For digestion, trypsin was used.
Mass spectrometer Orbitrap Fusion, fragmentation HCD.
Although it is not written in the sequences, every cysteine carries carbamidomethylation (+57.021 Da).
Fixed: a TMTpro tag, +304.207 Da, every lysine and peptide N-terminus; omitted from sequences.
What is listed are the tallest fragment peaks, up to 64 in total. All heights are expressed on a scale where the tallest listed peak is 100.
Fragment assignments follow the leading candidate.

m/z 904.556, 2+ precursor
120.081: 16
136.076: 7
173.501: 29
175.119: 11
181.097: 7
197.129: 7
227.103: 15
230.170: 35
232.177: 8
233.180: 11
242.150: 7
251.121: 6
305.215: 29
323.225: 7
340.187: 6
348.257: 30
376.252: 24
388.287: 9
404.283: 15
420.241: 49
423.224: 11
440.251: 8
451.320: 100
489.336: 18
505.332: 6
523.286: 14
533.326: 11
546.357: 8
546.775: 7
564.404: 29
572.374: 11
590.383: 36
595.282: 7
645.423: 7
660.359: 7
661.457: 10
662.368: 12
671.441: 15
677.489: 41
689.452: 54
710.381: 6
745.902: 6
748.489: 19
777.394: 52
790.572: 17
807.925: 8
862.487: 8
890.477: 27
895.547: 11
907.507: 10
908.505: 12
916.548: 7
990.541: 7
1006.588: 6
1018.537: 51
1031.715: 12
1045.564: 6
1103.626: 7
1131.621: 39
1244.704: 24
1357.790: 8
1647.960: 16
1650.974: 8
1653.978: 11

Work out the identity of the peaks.
451.320 = y1; 564.404 = y2; 677.489 = y3; 790.572 = y4; 1031.715 = y6; 420.241 = b1; 533.326 = b2; 662.368 = b3; 777.394 = b4; 890.477 = b5; 1018.537 = b6; 1131.621 = b7; 1244.704 = b8; 1357.790 = b9; 505.332 = a2; 862.487 = a5; 990.541 = a6; 1103.626 = a7; 895.547 = prec-H2O++; 242.150 = internal LQ; 305.215 = tag ion

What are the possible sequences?
DLEDLQILIK - almost certain